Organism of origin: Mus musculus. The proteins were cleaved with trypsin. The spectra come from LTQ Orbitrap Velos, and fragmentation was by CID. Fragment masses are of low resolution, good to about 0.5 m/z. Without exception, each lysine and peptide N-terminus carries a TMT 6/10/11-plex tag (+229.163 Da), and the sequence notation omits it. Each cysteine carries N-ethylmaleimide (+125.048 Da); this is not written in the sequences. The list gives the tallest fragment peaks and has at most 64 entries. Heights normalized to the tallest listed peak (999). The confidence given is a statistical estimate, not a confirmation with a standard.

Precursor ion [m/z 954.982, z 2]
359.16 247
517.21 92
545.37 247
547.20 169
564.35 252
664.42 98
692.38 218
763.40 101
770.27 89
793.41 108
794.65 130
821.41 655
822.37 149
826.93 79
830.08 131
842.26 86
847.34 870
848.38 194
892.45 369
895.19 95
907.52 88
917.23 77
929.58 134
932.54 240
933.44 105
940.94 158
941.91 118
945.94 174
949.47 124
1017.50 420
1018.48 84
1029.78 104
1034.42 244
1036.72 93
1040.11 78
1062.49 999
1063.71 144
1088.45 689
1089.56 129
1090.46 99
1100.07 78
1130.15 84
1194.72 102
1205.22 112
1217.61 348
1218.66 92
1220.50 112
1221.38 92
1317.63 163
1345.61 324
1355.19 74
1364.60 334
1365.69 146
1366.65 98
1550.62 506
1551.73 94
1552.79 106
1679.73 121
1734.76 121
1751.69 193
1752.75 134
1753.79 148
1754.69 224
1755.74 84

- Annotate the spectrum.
  y4 = 564.35 | y6 = 847.34 | y8 = 1017.50 | y9 = 1088.45 | y10 = 1217.61 | y11 = 1364.60 | y12 = 1550.62 | b1 = 359.16 | b2 = 545.37 | b3 = 692.38 | b4 = 821.41 | b5 = 892.45 | b6 = 949.47 | b7 = 1062.49 | b9 = 1345.61 | b12 = 1734.76 | y4-NH3 = 547.20 | a2 = 517.21 | a3 = 664.42 | a4 = 793.41 | a9 = 1317.63 | prec-H2O++ = 945.94 | b4 isotope = 822.37 | y6 isotope = 848.38 | y8 isotope = 1018.48 | y9 isotope = 1089.56 | y10 isotope = 1218.66 | y11 isotope = 1365.69 | y12 isotope = 1551.73

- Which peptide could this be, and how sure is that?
  EWFEAGLPWPYER
Confidence in the match: 99%
Could also be: none

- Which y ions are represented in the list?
  y4, y6, y8, y9, y10, y11 and y12.

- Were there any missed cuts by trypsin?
  None.